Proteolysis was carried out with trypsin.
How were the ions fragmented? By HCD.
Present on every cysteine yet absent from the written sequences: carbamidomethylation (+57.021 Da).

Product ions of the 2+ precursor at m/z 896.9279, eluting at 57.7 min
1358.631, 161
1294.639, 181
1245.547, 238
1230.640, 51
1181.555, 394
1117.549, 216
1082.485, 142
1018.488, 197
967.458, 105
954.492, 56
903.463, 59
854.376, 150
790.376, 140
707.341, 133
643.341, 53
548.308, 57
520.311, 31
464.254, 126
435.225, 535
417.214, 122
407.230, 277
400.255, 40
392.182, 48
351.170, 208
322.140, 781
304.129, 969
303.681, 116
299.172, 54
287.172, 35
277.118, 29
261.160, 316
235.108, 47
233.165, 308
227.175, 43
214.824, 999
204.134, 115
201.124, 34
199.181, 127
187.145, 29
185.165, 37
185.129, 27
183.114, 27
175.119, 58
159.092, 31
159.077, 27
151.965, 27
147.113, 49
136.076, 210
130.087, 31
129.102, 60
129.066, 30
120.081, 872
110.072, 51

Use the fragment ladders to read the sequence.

Precursor: m/z 896.9279; charge: 2+; neutral mass: 1791.841 Da.

Starting from water plus a proton (19.018), the y series reads from the C-terminus:
y1 147.113: +128.095 = K
y2 204.134: +57.021 = G
y3 351.170: +147.036 = M(+15.99)
y4 464.254: +113.084 = L/I
y6 707.341: +243.087 = a gap (could be D + Q, or E + N, or G + W, in either order)
y7 854.376: +147.035 = M(+15.99)
y8 967.458: +113.082 = L/I
y9 1082.485: +115.027 = D
y10 1245.547: +163.062 = Y
y11 1358.631: +113.084 = L/I
Remaining mass between the last y ion and MH+: 434.22 = a gap, not read here

b ions, from the N-terminus, starting at a proton (1.007):
b? 322.140: +321.133 = a gap, not read here
b? 435.225: +113.085 = L/I
b? 548.308: +113.083 = L/I

Together the steps give (321.133 Da)LLYDLM(ox)(243.087 Da)LM(ox)GK, with each open stretch written as its mass. L = Leu or Ile.

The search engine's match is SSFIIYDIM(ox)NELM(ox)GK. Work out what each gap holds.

321.133 Da is SSF, whose residues add up to 321.132.
243.087 Da is NE, whose residues add up to 243.086.
Whole peptide: calculated 1791.842 Da, measured 1791.841.

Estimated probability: 99%
Matched peaks: 304.129 [b3-H2O], 120.081 [F immonium], 322.140 [b3], 435.225 [b4], 1181.555 [y10-CH4SO], 261.160 [int(FI)], 233.165 [int(FI-CO)], 407.230 [a4], 1245.547 [y10], 136.076 [Y immonium], 351.170 [y3], 1018.488 [y9-CH4SO], 1294.639 [y11-CH4SO], 1358.631 [y11], 854.376 [y7], 1082.485 [y9], 790.376 [y7-CH4SO], 707.341 [y6], 199.181 [int(II-CO)], 464.254 [y4], 417.214 [b4-H2O], 204.134 [y2], 967.458 [y8], 129.102 [y1-H2O], 903.463 [y8-CH4SO], 548.308 [b5], 643.341 [y6-CH4SO], 147.113 [y1], 392.182 [int(IYD)], 235.108 [int(SF)], 227.175 [int(II)], 400.255 [y4-CH4SO], 287.172 [y3-CH4SO], 130.087 [y1-NH3], 520.311 [a5]